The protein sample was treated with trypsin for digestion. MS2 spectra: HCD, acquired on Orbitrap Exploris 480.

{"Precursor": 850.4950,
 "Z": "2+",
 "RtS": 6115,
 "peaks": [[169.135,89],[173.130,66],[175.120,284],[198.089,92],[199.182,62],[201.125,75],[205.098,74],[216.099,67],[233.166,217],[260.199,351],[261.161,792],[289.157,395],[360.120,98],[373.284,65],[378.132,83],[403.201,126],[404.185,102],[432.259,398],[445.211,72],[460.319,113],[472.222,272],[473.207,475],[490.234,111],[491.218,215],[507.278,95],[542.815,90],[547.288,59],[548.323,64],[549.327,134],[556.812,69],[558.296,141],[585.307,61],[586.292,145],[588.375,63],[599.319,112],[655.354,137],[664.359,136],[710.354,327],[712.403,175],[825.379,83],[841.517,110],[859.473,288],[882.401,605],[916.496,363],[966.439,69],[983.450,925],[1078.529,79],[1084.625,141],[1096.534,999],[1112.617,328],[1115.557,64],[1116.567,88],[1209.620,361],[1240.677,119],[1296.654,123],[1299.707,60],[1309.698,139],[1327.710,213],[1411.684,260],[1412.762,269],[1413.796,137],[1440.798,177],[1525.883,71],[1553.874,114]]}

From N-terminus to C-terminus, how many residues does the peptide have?
Length: 15 residues.

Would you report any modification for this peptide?
Nope.

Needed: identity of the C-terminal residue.
Lysine [K].

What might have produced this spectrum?
IAREEIFGPVQSILK (prob. 99%)

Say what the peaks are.
* 260.199 = y2
* 373.284 = y3
* 460.319 = y4
* 588.375 = y5
* 841.517 = y8
* 599.319 = b5
* 712.403 = b6
* 859.473 = b7
* 916.496 = b8
* 507.278 = b9^2
* 1112.617 = b10
* 556.812 = b10^2
* 1240.677 = b11
* 1327.710 = b12
* 664.359 = b12^2
* 1440.798 = b13
* 1553.874 = b14
* 1309.698 = b12-18
* 655.354 = b12-18^2
* 1084.625 = a10
* 1299.707 = a12
* 1525.883 = a14

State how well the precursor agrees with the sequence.
That is an error of +5.1 ppm, since the calculated m/z is 850.4907.